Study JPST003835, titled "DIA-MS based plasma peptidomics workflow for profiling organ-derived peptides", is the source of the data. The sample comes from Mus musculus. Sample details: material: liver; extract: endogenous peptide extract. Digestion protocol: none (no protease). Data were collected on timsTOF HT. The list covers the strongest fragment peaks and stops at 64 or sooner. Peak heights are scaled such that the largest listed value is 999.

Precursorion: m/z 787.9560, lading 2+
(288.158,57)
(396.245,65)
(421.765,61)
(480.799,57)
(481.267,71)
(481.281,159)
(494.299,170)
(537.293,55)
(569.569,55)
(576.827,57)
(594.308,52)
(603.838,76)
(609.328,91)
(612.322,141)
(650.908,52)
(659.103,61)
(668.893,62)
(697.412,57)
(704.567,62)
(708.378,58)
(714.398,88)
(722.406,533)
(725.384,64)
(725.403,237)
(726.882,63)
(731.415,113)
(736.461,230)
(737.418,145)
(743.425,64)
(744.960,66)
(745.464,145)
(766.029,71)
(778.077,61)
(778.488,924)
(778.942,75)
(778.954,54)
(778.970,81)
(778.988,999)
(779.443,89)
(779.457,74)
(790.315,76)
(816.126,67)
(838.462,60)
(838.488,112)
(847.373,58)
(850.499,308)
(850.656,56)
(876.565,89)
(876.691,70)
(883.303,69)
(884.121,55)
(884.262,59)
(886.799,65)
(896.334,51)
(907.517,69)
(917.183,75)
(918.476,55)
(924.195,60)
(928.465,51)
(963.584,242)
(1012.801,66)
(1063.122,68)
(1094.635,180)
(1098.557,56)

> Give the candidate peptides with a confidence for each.
[Gln->pyro-Glu]-QKLQMILKDYAKL
Est. probability: 0.99

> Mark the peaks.
481.281 b4 | 494.299 y4 | 594.308 b5-H2O | 609.328 y5 | 612.322 b5 | 697.412 a6 | 708.378 b6-NH3 | 722.406 b12^2 | 725.403 b6 | 737.418 y6 | 778.942 p-H2O^2 | 779.443 p-NH3^2 | 838.488 b7 | 850.499 y7 | 963.584 y8 | 1094.635 y9

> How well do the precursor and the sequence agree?
The calculated m/z comes out at 787.9524, for an error of +4.6 ppm.

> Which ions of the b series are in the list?
b4, b5, b6, b7 and b12.

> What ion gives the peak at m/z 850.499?
The m/z 850.499 peak is y7, meaning the last 7 residues (LKDYAKL), charge 1+.